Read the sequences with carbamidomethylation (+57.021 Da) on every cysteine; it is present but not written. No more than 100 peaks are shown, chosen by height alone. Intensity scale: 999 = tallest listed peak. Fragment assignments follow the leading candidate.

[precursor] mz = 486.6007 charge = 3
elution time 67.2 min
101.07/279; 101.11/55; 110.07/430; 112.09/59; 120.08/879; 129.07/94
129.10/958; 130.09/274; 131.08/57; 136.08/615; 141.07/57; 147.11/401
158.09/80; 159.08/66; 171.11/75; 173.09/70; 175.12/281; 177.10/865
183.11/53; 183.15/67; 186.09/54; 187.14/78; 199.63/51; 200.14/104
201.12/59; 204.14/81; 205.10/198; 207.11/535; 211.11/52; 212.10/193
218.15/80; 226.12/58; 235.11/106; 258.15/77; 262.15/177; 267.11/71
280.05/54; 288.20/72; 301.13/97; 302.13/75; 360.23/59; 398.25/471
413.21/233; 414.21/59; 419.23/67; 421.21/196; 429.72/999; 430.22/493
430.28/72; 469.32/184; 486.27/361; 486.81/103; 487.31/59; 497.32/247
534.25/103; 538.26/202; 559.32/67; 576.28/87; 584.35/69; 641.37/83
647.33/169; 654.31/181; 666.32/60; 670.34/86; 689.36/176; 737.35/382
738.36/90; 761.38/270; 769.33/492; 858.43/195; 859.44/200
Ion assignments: 147.11 -> y1 | 413.21 -> y3 | 207.11 -> y3++ | 576.28 -> y4 | 689.36 -> y5 | 398.25 -> b3 | 199.63 -> b3++ | 497.32 -> b4 | 584.35 -> b5 | 641.37 -> b6 | 129.10 -> y1-H2O | 130.09 -> y1-NH3 | 258.15 -> y2-H2O | 647.33 -> b11-H2O++ | 469.32 -> a4 | 101.07 -> imm Q | 101.11 -> imm K | 110.07 -> imm H | 112.09 -> imm R-NH3 | 136.08 -> imm Y
Best candidate: RIQVSGQLYHEK (confident)
Formula: C64H104N20O19
Calculated mass: 1456.7787 Da
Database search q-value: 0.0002
Protein match: Fatty acid synthase (fasn-1, P91871)
Organism: Caenorhabditis elegans

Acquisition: Sample from Caenorhabditis elegans. Experimental condition: material: whole animals, neuronal proteins labelled by TurboID; genotype: pan-neuronal pkc-1(A160E) gain of function; pan-neuronal TurboID; time: young adult; extract: streptavidin-enriched proteins, total peptides. The peptides come from proteins digested with trypsin. Instrument used: Q Exactive HF. Fragmentation used: HCD.